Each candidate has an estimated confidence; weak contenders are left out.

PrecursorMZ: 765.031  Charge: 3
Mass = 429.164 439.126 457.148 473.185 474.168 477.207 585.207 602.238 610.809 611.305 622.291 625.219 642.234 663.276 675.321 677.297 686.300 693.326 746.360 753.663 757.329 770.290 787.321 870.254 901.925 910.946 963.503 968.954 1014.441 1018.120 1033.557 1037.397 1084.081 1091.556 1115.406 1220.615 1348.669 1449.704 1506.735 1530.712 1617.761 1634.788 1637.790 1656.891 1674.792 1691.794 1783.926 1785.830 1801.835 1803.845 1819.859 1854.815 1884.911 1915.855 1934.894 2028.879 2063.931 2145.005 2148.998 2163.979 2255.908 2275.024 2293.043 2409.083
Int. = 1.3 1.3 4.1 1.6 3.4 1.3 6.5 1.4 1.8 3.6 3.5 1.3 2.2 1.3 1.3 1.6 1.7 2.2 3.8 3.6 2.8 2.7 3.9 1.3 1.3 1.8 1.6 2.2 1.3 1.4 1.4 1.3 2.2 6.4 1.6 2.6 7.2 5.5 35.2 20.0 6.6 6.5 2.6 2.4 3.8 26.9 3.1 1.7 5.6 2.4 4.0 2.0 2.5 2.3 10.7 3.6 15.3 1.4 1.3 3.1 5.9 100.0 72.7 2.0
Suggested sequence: QTEDQGQGTQEGAAKAATASDTK (strong)
Modifications: none
Calculated monoisotopic mass: 2292.0466 Da
Matched intensity: 58%
Bonds covered: 13 of 22
What each peak is:
429.164 int. DQGQ
457.148 b4-NH3
474.168 b4
585.207 b5-NH3
602.238 b5
610.809 y13 2+
622.291 y6
642.234 b6-NH3
675.321 y7-H2O
693.326 y7
746.360 y8-H2O
770.290 b7-NH3
787.321 b7
901.925 y19-NH3 2+
963.503 y10
1014.441 b21-H2O 2+
1091.556 y12
1220.615 y13
1348.669 y14
1449.704 y15
1506.735 y16
1617.761 y17-NH3
1634.788 y17
1674.792 y18-NH3
1691.794 y18
1801.835 y19-H2O
1819.859 y19
1934.894 y20
2028.879 b21-NH3
2063.931 y21
2293.043 parent

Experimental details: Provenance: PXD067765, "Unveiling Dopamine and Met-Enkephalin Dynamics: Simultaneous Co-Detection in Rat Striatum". Sample species: Rattus norvegicus. Conditions of this sample: material: striatal slice releasate; extract: C18 microbead capture. No protease was used to prepare these peptides. Analysis was carried out on timsTOF Pro 2.